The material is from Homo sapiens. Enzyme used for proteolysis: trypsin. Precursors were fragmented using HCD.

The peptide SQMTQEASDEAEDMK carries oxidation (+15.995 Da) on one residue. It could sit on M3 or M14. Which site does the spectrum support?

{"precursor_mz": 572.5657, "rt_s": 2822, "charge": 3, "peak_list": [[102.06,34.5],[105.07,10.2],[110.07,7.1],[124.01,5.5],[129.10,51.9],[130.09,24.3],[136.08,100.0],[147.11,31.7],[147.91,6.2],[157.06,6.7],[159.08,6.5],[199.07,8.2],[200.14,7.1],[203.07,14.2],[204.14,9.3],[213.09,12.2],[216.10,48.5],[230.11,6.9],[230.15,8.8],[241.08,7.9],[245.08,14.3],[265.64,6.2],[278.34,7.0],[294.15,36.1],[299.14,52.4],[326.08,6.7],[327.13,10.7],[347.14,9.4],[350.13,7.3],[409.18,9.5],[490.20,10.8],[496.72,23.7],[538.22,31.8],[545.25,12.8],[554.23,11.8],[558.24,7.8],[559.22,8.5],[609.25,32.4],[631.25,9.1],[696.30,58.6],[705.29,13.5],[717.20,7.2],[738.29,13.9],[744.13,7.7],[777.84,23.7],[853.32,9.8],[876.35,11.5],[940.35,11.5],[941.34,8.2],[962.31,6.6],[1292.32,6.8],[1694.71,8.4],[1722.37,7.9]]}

The assignment to M14 agrees with y2 at 294.15, y4 at 538.22 and y5 at 609.25, while the assignment to M3 does not. Position of the modification: M14. Written out: SQMTQEASDEAEDM(+15.99)K.

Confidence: firm, 99%
Peak annotations: 102.06 immonium E, 129.10 y1-H2O, 130.09 y1-NH3, 147.11 y1, 199.07 b2-NH3, 216.10 b2, 230.15 y2-CH4SO, 294.15 y2, 347.14 b3, 409.18 y3, 490.20 internal MTQE, 538.22 y4, 545.25 y5-CH4SO, 558.24 b5-H2O, 559.22 b5-NH3, 609.25 y5, 705.29 b6, 738.29 y6, 853.32 y7, 940.35 y8